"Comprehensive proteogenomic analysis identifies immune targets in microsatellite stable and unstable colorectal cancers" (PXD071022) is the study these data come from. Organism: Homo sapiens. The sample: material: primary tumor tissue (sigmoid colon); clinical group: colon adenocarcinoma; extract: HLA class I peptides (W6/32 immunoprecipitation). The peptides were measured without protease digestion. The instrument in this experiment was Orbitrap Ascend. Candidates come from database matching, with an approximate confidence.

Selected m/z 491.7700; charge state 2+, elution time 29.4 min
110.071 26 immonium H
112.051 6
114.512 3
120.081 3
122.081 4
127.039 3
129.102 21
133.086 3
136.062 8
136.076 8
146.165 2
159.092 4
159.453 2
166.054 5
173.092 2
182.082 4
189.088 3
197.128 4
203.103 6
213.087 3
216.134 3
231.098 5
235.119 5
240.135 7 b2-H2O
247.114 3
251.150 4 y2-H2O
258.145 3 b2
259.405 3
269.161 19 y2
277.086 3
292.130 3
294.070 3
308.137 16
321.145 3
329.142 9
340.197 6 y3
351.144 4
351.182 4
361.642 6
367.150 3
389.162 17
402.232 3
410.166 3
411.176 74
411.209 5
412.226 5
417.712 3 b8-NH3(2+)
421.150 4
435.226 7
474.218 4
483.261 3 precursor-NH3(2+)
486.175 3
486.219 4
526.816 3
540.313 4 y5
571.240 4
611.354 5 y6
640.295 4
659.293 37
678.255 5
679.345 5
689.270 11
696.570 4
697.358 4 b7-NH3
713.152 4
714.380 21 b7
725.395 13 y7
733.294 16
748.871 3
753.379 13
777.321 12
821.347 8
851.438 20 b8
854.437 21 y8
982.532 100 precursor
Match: KENATVAHL, 99%
Modifications: none
Formula: C42H71N13O14
Monoisotopic mass: 981.5243 Da
Mass error: +1.1 ppm
Matched intensity: 38%
Bond coverage: 7 of 8
From protein: FAS-associated death domain protein (FADD, Q13158)
Precursor neutral mass: 981.525 Da